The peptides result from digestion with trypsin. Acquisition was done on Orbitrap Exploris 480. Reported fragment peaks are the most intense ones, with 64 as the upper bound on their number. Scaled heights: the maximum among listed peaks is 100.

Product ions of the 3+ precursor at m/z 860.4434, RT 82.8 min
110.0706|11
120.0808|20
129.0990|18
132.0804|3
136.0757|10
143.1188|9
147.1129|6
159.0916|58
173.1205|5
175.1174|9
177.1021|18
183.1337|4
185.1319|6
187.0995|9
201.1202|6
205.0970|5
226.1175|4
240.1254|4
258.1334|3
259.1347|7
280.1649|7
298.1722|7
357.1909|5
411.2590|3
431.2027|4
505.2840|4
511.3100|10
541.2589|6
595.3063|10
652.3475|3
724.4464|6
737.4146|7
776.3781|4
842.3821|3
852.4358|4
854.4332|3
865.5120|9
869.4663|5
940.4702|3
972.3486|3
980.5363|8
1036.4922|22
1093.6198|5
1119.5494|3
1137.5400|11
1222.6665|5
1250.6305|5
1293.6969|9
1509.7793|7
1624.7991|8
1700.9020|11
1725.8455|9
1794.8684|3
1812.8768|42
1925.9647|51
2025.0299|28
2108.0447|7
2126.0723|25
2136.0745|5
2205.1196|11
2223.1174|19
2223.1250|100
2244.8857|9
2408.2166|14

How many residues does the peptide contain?
It has 22 residues.

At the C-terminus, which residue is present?
R (arginine).

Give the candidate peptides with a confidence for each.
1) AVWPTVLSTDSEAELDKWFTKR 99%

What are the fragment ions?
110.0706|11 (none)
120.0808|20 (imm F)
129.0990|18 (none)
132.0804|3 (none)
136.0757|10 (none)
143.1188|9 (a2)
147.1129|6 (none)
159.0916|58 (imm W)
173.1205|5 (none)
175.1174|9 (y1)
177.1021|18 (none)
183.1337|4 (none)
185.1319|6 (none)
187.0995|9 (none)
201.1202|6 (none)
205.0970|5 (none)
226.1175|4 (none)
240.1254|4 (none)
258.1334|3 (none)
259.1347|7 (none)
280.1649|7 (none)
298.1722|7 (none)
357.1909|5 (b3)
411.2590|3 (int PTVL)
431.2027|4 (none)
505.2840|4 (none)
511.3100|10 (none)
541.2589|6 (none)
595.3063|10 (none)
652.3475|3 (none)
724.4464|6 (none)
737.4146|7 (y5)
776.3781|4 (none)
842.3821|3 (none)
852.4358|4 (none)
854.4332|3 (parent-H2O+++)
865.5120|9 (y6)
869.4663|5 (none)
940.4702|3 (none)
972.3486|3 (none)
980.5363|8 (y7)
1036.4922|22 (none)
1093.6198|5 (y8)
1119.5494|3 (none)
1137.5400|11 (none)
1222.6665|5 (y9)
1250.6305|5 (none)
1293.6969|9 (y10)
1509.7793|7 (y12)
1624.7991|8 (y13)
1700.9020|11 (none)
1725.8455|9 (y14)
1794.8684|3 (y15-H2O)
1812.8768|42 (y15)
1925.9647|51 (y16)
2025.0299|28 (y17)
2108.0447|7 (y18-H2O)
2126.0723|25 (y18)
2136.0745|5 (none)
2205.1196|11 (y19-H2O)
2223.1174|19 (none)
2223.1250|100 (y19)
2244.8857|9 (none)
2408.2166|14 (none)

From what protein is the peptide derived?
Ubiquitin domain-containing protein UBFD1 (EOD39_0249, A0A444UBF6, Acipenser ruthenus), residues 871 to 892.

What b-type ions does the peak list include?
b3.

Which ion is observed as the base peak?
The ion y19 gives the peak at m/z 2223.1250; it corresponds to the last 19 residues (PTVLSTDSEAELDKWFTKR), charge 1+.